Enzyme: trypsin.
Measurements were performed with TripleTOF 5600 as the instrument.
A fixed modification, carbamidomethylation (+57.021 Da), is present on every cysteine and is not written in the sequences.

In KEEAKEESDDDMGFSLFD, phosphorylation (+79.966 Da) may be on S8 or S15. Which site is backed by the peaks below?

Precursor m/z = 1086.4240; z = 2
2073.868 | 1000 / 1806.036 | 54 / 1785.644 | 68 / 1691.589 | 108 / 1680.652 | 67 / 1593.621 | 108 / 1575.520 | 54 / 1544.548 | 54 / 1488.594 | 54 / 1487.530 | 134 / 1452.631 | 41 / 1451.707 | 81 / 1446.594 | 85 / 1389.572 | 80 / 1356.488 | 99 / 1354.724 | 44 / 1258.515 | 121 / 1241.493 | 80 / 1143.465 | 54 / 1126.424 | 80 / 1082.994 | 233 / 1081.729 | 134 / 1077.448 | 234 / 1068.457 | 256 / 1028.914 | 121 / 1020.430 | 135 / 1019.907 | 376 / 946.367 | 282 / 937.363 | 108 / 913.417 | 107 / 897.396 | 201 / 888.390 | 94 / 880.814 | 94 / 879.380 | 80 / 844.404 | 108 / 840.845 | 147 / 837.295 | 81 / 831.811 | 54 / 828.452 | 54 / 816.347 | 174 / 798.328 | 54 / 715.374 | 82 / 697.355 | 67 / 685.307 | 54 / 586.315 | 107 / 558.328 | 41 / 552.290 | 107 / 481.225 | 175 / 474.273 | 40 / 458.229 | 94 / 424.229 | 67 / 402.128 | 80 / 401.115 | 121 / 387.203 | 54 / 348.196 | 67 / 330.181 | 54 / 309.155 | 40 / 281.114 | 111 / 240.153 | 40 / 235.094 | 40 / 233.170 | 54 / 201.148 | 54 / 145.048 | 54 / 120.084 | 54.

Fits S8, not S15: y4 at 481.225, y7 at 816.347 and b12 at 1487.530. The site is S8, and the peptide is written KEEAKEES(ph)DDDMGFSLFD.

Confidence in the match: 0.99
Peak assignments: 1019.907 is b17 2+ | 946.367 is b16 2+ | 897.396 is b16-H3PO4 2+ | 481.225 is y4 | 816.347 is y7 | 840.845 is b15-H3PO4 2+ | 1487.530 is b12 | 1258.515 is b11-H3PO4 | 281.114 is y2 | 844.404 is b7 | 1691.589 is b14 | 937.363 is b16-H2O 2+ | 1593.621 is b14-H3PO4 | 586.315 is b5 | 913.417 is b8-H3PO4 | 1356.488 is b11 | 880.814 is b15-H2O 2+ | 458.229 is b4 | 1446.594 is b13-H3PO4 | 715.374 is b6 | 837.295 is b14-H2O 2+ | 1126.424 is b9 | 1389.572 is b12-H3PO4 | 1785.644 is y15 | 697.355 is b6-H2O | 1680.652 is b15-H3PO4 | 685.307 is y6 | 120.084 is immonium F | 1143.465 is b10-H3PO4 | 1544.548 is b13 | 558.328 is a5